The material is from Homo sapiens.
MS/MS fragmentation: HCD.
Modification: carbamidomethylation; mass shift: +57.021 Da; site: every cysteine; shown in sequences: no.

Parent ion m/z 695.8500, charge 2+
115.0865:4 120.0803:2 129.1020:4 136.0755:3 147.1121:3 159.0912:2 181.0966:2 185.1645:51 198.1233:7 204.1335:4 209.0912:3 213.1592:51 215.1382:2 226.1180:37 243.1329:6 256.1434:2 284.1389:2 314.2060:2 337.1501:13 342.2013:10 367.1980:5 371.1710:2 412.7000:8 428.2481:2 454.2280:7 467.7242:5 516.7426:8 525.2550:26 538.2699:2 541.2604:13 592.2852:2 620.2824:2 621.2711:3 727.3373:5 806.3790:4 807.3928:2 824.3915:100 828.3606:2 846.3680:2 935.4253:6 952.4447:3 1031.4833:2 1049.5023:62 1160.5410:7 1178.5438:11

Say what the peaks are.
129.10 [y1-18], 136.08 [imm Y], 147.11 [y1], 159.09 [imm W], 185.16 [a2], 198.12 [internal PQ-28], 204.13 [y2], 213.16 [b2], 215.14 [internal LE-28], 226.12 [internal PQ], 243.13 [internal LE], 256.14 [internal PW-28], 284.14 [internal PW], 314.21 [a3], 342.20 [b3], 367.20 [y3], 371.17 [internal PWS], 412.70 [y7^2], 454.23 [y4], 467.72 [y8-18^2], 516.74 [y9-17^2], 525.26 [y9^2], 541.26 [y5], 727.34 [y6], 806.38 [y7-18], 824.39 [y7], 935.43 [y8-17], 952.44 [y8], 1031.48 [y9-18], 1049.50 [y9], 1160.54 [y10-18], 1178.54 [y10]

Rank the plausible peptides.
VLEPQPWSSYGK, secure, 99%

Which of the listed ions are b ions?
b2 and b3.